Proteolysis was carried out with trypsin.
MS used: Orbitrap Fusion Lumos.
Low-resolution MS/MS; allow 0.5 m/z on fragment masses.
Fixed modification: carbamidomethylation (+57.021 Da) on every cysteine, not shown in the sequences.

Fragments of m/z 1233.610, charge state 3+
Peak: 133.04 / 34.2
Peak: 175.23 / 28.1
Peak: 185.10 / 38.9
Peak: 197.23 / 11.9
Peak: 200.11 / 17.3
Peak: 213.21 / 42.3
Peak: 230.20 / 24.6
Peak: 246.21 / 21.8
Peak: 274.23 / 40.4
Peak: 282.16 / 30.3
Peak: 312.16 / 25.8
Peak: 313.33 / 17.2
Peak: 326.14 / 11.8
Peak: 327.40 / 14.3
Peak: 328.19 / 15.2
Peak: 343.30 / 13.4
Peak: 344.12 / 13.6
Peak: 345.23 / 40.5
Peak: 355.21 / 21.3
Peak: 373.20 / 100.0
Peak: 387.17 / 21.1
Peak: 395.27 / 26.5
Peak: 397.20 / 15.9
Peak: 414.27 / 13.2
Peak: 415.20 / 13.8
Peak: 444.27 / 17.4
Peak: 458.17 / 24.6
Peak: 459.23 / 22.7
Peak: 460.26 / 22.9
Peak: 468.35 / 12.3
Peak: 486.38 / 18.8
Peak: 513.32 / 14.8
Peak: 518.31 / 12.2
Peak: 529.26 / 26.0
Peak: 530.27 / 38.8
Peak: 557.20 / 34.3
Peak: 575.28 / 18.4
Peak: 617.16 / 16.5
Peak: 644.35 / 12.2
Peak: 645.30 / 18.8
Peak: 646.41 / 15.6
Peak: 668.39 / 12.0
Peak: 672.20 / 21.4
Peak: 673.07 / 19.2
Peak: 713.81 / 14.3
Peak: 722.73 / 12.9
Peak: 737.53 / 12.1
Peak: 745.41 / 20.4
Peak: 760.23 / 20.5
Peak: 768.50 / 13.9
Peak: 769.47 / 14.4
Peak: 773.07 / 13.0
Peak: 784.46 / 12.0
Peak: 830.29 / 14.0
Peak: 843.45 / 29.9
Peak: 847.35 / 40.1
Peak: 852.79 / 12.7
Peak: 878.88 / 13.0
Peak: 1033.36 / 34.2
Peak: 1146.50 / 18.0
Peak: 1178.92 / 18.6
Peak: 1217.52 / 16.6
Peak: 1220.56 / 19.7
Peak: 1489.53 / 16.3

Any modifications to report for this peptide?
None to report.

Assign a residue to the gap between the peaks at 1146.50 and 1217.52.
The gap is 71.02, which matches alanine (A), residue mass 71.04.

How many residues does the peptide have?
The peptide is 34 residues long.

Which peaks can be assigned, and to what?
175.23  y1 +R
312.16  y2 +H
230.20  y3 2+ +F
530.27  y4 +A
645.30  y5 +D
760.23  y6 +D
847.35  y7 +S
1033.36  y8 +W
1146.50  y9 +L
1217.52  y10 +A
1489.53  y13 +GSQ
745.41  y13 2+
1178.92  y22 2+
213.21  b2 +VL
373.20  b3 +C
486.38  b4 +L
557.20  b5 +A
513.32  y4-NH3
355.21  b3-H2O
468.35  b4-H2O
769.47  b7-H2O
185.10  a2
345.23  a3
529.26  a5
644.35  a6
672.20  b6 or y19 3+
830.29  y7-NH3 or y15 2+

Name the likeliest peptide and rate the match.
VLCLADDEQDALTQLAAVLAVGSQALWSDDAFHR
Confidence in the match: 0.99

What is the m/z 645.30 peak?
You are looking at y5 at m/z 645.30, which corresponds to the last 5 residues (DAFHR), charge 1+.

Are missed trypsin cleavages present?
No site was missed.

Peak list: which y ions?
y1, y2, y3, y4, y5, y6, y7, y8, y9, y10, y13 and y22.

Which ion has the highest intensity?
It is b3 at m/z 373.20: the first 3 residues (VLC), charge 1+.